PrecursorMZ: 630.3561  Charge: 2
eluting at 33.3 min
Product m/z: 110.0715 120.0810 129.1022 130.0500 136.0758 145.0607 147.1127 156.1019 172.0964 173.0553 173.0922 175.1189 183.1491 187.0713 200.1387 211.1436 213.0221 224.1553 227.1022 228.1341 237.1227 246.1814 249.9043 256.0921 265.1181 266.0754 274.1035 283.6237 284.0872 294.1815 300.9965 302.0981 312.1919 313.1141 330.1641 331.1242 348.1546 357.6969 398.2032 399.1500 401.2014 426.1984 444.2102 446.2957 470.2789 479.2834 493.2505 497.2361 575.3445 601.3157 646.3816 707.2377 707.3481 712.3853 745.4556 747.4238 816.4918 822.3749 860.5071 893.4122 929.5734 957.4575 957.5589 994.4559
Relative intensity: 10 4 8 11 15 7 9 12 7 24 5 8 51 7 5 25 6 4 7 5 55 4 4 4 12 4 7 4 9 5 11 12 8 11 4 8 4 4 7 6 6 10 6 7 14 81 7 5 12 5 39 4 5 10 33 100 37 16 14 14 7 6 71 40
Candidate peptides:
#1 ESNLAVAK[+72.0211]TVR | highly likely
Modified residues: lactylation on K8 | Chemical formula: C53H94N16O19 | Calculated mass: 1258.6881 Da | Residues the ladder does not order: E1-N3, K8-V10
Fragment annotation: y1+ (175.1189), b3-H2O+ (313.1141), b3+ (331.1242), b4-H2O+ (426.1984), b4+ (444.2102), b5-H2O+ (497.2361), y4+ (575.3445), y5+ (646.3816), y6+ (745.4556), y7+ (816.4918), y8+ (929.5734)

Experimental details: The analysed material came from Frankliniella sp. BIOUG14947-G11. Experimental condition: material: whole insect; extract: anti-lactyllysine immunoaffinity enrichment. The enzyme used for digestion was trypsin. Fragmentation by HCD; spectra measured on Q Exactive HF.